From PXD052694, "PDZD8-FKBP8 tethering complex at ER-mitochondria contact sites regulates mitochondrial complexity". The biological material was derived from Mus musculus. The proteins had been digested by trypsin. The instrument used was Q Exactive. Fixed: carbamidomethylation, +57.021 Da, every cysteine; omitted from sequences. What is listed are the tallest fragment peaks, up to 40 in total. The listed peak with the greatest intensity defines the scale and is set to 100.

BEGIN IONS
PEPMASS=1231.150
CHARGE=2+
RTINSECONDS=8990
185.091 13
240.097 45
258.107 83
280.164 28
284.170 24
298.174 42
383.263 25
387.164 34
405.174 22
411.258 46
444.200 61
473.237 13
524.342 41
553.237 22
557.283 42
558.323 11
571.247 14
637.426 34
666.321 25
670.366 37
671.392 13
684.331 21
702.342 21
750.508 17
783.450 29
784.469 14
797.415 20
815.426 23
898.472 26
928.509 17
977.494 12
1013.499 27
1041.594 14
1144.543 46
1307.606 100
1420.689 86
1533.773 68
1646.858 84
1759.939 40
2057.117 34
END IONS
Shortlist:
#1 EQFPSLILLLYMDDILLCHK (99%)
Modifications: only the fixed ones | Formula: C114H181N25O31S2 | Matched intensity: 89% | Cleavages seen: 15 of 19 | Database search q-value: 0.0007 | Stretches of unproven order: E1-Q2, P4-L6, H19-K20
Interpreted peaks: 1307.61 is y10, 1420.69 is y11, 1646.86 is y13, 258.11 is b2, 1533.77 is y12, 444.20 is y3, 411.26 is int PSLI, 1144.54 is y9, 240.10 is b2-18, 298.17 is int PSL, 557.28 is y4, 524.34 is int PSLIL, 1759.94 is y14, 670.37 is y5, 387.16 is b3-18, 637.43 is int PSLILL, 2057.12 is y17, 783.45 is y6, 280.16 is int PSL-18, 1013.50 is y8, 898.47 is y7, 284.17 is y2, 815.43 is b7, 405.17 is b3, 702.34 is b6, 684.33 is b6-18, 797.42 is b7-18, 928.51 is b8, 571.25 is b5-18, 1041.59 is b9, 185.09 is int PS